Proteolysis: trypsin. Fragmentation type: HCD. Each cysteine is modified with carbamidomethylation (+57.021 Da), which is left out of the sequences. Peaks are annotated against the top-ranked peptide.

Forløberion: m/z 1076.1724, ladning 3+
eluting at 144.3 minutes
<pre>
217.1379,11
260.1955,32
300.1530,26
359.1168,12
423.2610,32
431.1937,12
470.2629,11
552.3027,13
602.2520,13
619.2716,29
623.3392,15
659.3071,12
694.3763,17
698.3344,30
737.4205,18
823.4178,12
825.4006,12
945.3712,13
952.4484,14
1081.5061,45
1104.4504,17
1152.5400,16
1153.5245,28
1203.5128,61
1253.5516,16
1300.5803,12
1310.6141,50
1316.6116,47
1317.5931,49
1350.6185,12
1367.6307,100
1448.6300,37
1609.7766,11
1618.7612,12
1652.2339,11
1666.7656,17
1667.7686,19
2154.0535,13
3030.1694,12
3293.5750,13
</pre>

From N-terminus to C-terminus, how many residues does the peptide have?
Residues: 30.

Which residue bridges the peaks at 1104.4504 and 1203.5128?
Subtraction gives 99.0624, which matches the residue mass of valine (V) (99.0684).

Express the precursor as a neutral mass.
Neutral mass = 3 × (m/z − 1.00728) = 3225.495 Da.

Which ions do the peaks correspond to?
260.1955: y(2) +IK
423.2610: y(3) +Y
552.3027: y(4) +E
623.3392: y(5) +A
694.3763: y(6) +A
823.4178: y(7) +E
952.4484: y(8) +E
1081.5061: y(9) +E
1152.5400: y(10) +A
1310.6141: y(12) +GT
1367.6307: y(13) +G
1609.7766: y(15) +EI
1666.7656: y(16) +G
619.2716: b(5)
1104.4504: b(10)
1203.5128: b(11) +V
1316.6116: b(12) +I
1350.6185: y(13)-NH3
602.2520: b(5)-NH3
300.1530: int(IGE)
359.1168: int(NED)
431.1937: int(MIGE)
1667.7686: y(16) isotope

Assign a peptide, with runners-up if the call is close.
1) LFNEDPDTDGVIMIGEIGGTAEEEAAEYIK (99%)